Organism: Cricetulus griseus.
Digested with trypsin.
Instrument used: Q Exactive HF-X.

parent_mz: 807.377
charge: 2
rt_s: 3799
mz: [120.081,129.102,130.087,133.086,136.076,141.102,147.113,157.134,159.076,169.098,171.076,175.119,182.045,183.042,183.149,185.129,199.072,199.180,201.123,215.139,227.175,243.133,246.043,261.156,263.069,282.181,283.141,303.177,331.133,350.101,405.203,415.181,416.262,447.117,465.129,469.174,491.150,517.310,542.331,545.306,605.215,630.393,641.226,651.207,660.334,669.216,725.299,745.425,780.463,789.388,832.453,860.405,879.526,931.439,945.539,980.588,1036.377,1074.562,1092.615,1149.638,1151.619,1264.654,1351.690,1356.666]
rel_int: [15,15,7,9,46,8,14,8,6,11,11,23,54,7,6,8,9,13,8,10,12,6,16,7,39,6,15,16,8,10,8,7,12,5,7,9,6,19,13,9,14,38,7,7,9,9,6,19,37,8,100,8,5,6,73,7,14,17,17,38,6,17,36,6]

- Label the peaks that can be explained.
  175.119 [y1 +R], 303.177 [y2 +Q], 416.262 [y3 +I], 517.310 [y4 +T], 630.393 [y5 +L], 745.425 [y6 +N[+0.9840]], 832.453 [y7 +S], 945.539 [y8 +I], 1092.615 [y9 +F], 1149.638 [y10 +G], 1264.654 [y11 +D], 1351.690 [y12 +S], 263.069 [b2 +DM[+15.9949]], 350.101 [b3 +S], 465.129 [b4 +D], 669.216 [b6 +GF], 199.072 [b2-CH4SO], 447.117 [b4-H2O], 651.207 [b6-H2O], 641.226 [a6], 201.123 [int IS], 215.139 [int LT], 120.081 [imm(F)]

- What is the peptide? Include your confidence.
  DM[+15.9949]SDGFISN[+0.9840]LTIQR (almost certain, 99%)